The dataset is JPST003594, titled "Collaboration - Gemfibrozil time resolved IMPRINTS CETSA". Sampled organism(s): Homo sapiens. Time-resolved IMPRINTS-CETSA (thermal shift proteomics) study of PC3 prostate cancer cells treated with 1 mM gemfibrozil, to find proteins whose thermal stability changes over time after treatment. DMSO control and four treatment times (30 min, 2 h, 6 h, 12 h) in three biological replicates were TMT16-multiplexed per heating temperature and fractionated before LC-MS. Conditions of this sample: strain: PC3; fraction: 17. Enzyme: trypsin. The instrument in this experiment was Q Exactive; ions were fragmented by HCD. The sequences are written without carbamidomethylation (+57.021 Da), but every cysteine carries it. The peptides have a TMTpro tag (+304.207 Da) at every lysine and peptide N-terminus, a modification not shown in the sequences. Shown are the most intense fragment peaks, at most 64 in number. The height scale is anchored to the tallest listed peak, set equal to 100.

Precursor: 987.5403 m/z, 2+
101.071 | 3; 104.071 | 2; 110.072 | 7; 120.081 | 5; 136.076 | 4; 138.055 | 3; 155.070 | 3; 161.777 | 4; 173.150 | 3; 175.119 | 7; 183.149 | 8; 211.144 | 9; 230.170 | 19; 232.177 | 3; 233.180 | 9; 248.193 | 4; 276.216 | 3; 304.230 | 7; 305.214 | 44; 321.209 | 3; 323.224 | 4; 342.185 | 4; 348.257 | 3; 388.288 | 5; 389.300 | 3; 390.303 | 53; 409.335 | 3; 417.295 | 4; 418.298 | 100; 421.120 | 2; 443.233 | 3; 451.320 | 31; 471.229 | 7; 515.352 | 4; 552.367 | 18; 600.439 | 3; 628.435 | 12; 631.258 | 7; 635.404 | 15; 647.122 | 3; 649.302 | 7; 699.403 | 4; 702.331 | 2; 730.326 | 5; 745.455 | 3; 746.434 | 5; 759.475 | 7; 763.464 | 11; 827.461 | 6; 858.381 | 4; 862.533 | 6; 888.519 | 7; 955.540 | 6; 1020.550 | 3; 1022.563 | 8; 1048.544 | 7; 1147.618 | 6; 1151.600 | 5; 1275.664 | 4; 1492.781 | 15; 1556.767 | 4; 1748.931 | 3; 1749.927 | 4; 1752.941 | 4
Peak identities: Imm-Q 101.071 | int. PL-CO 183.149 | int. PL 211.144 | cleaved tag 305.214 | int. PLM 342.185 | a1 390.303 | b1 418.298 | int. MEC 421.120 | y1 451.320 | int. PLME 471.229 | b2 515.352 | y2 552.367 | a3 600.439 | b3 628.435 | int. PLMEC 631.258 | y3-CH4SO 635.404 | y3 699.403 | int. PLMECV 730.326 | b4 759.475 | y4-CH4SO 763.464 | y4 827.461 | y5-CH4SO 862.533 | b5 888.519 | prec-CH4SO 2+ 955.540 | a6 1020.550 | y6-CH4SO 1022.563 | b6 1048.544 | b7 1147.618 | y7-CH4SO 1151.600 | b8 1275.664 | y10-CH4SO 1492.781 | y10 1556.767
Match: LPLMECVQM(+15.99)TK
Conf.: 0.99
Molecular formula: C73[13C]14H150N16[15N]4O24S3
Theoretical neutral mass: 1973.0645 Da
Precursor mass error: +0.8 ppm
Matched intensity: 75%
Precursor neutral mass: 1973.066 Da